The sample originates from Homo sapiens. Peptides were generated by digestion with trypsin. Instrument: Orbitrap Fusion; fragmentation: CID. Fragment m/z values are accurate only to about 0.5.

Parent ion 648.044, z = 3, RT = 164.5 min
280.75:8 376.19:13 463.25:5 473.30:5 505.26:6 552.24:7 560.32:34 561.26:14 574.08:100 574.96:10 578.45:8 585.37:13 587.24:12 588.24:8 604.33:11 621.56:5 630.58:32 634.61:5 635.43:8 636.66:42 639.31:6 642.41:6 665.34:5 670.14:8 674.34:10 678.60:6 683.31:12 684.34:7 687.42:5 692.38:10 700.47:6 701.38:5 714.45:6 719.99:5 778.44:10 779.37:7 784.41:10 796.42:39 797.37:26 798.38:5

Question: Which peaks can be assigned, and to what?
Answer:
- 376.19: y1 +K(tmt)
- 463.25: y2 +S
- 560.32: y3 +P
- 280.75: y3++
- 674.34: y4 +N
- 574.08: y8++
- 630.58: y9++ +I
- 683.31: b6
- 796.42: b7 +I
- 578.45: b10++ +PYV
- 692.38: b12++ +LN
- 784.41: b14++ +PS
- 552.24: b5-H2O
- 665.34: b6-H2O
- 778.44: b7-H2O
- 561.26: y3 isotope
- 684.34: b6 isotope
- 797.37: b7 isotope

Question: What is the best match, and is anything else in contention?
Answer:
1. EQLQALIPYVLNPSK(tmt), probability 0.99